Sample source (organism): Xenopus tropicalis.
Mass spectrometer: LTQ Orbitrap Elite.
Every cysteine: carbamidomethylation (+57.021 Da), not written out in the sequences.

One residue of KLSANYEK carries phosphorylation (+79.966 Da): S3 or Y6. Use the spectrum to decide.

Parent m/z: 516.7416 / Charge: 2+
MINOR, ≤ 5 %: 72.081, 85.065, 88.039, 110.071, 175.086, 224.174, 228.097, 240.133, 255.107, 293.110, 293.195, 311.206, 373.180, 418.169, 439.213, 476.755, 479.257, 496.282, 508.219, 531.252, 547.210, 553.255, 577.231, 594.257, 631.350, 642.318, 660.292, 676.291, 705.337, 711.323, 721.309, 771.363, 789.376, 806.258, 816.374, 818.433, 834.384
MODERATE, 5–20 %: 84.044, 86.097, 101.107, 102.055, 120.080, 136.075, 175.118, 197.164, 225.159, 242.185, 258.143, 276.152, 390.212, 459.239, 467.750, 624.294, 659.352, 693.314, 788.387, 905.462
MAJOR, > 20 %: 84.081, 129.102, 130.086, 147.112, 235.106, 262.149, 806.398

S3 accounts for y3 at 439.213, b5 at 594.257 and y5 at 624.294, which Y6 cannot do. The modified site is S3, giving KLS(ph)ANYEK.

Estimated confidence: very high
Fragment ions: 84.044 is Imm-E-H2O | 84.081 is Imm-K-NH3 | 86.097 is Imm-L/I | 101.107 is a1 | 102.055 is Imm-E | 129.102 is y1-H2O | 130.086 is y1-NH3 | 136.075 is Imm-Y | 147.112 is y1 | 224.174 is b2-H2O | 225.159 is b2-NH3 | 242.185 is b2 | 258.143 is y2-H2O | 276.152 is y2 | 311.206 is b3-H3PO4 | 439.213 is y3 | 467.750 is precursor-H3PO4 2+ | 496.282 is b5-H3PO4 | 508.219 is precursor-NH3 2+ | 553.255 is y4 | 577.231 is b5-NH3 | 594.257 is b5 | 624.294 is y5 | 659.352 is b6-H3PO4 | 693.314 is y6-H3PO4 | 788.387 is b7-H3PO4 | 806.398 is y7-H3PO4